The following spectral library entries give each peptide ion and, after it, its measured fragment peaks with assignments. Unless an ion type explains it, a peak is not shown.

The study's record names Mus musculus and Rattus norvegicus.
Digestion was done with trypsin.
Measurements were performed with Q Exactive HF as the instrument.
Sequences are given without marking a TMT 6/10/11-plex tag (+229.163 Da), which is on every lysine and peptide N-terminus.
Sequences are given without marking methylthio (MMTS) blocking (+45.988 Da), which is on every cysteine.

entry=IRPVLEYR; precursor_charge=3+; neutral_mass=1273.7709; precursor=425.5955
#m/z, intensidad, asignación
112.086, 26, immonium R-NH3
136.075, 66, immonium Y
158.091, 34, y1-NH3
169.132, 38, PV-CO internal
175.118, 53, y1
197.127, 10, PV internal
215.137, 7, LE-CO internal
230.169, 100, whole tag
243.132, 7, LE internal
250.180, 25, b2++
290.192, 7, b3-NH3++
315.257, 23, a1
321.154, 18, y2-NH3
338.180, 65, y2
343.253, 31, b1
404.778, 7, b5++
467.222, 21, y3
469.302, 73, b6++
482.326, 65, b2-NH3
580.306, 33, y4
678.447, 8, b4-NH3
679.374, 9, y5
776.428, 27, y6
Probability correct: 0.99

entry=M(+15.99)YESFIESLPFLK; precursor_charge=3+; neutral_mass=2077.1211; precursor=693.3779
#m/z, intensidad, asignación
120.080, 39, immonium F
136.075, 8, immonium Y
199.070, 7, ES-H2O internal
215.138, 2, IE-CO internal
217.080, 1, ES internal
217.132, 21, PF-CO internal
230.169, 41, whole tag
243.132, 5, IE internal
245.127, 10, PF internal
358.210, 1, LPF internal
367.242, 11, y4++
376.273, 41, y1
377.203, 9, b1
476.268, 6, b2-CH4SO
489.357, 32, y2
512.272, 1, a2
540.268, 5, b2
605.310, 14, b3-CH4SO
636.425, 19, y3
669.307, 11, b3
733.477, 100, y4
738.329, 10, b4-H2O
756.338, 15, b4
839.411, 8, b5-CH4SO
875.412, 4, a5
885.399, 6, b5-H2O
903.407, 45, b5
933.596, 1, y6
952.493, 4, b6-CH4SO
1016.491, 10, b6
1081.535, 3, b7-CH4SO
1145.532, 2, b7
1146.536, 3, b7 isotope
1168.571, 3, b8-CH4SO
1214.553, 15, b8-H2O
1232.565, 7, b8
1327.640, 2, b9-H2O
Probability correct: 0.99